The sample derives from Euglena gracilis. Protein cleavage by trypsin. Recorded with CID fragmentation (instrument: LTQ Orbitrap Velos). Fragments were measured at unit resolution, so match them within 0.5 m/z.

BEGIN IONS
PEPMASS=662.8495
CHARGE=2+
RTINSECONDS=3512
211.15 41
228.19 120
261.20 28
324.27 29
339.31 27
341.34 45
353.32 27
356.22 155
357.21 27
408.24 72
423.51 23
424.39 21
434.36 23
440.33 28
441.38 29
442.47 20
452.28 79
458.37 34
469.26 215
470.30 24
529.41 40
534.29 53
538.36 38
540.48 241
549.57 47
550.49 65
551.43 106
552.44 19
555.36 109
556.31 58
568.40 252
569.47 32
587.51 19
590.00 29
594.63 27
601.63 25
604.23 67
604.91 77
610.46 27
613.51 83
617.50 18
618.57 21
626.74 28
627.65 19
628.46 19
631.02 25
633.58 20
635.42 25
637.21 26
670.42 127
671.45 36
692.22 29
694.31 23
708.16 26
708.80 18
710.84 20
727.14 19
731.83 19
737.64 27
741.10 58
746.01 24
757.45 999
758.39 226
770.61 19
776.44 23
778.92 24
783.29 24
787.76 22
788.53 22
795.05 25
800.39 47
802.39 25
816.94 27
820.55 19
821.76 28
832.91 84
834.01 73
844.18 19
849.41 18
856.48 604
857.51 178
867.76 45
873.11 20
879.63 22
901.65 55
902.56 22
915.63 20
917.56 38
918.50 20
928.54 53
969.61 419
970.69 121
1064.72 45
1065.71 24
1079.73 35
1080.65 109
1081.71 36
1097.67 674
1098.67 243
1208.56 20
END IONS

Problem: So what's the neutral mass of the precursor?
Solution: 1323.684 Da = 2 × (m/z − 1.00728).

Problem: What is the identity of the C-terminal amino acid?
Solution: K (lysine).

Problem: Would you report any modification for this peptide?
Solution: Negative.

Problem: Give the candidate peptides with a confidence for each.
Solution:
1) VQQLVSDFFGGK: almost certain

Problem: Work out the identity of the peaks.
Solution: y7 (757.45); y10 (1097.67); y8 (856.48); y9 (969.61); b5 (568.40); y10 13C (1098.67); a5 or y10-H2O²⁺ (540.48); y7 13C (758.39); b4 (469.26); y8 13C (857.51); b3 (356.22); y6 (670.42); y9 13C (970.69); b2 (228.19); y5 (555.36); y10-NH3 (1080.65); b5-NH3 (551.43); y11²⁺ (613.51); b4-NH3 (452.28); y4 (408.24); b5-H2O (550.49); b9 (1064.72); b2-NH3 (211.15); b8 (917.56); y5-NH3 (538.36); y6 13C (671.45); y10-NH3 13C (1081.71); b5 13C (569.47); a4 (441.38); y3 (261.20); b3 13C (357.21); b3-NH3 (339.31); b4 13C (470.30); b9 13C (1065.71); b8 13C (918.50); b5-NH3 13C (552.44)

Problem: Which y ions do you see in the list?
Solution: y3, y4, y5, y6, y7, y8, y9, y10 and y11.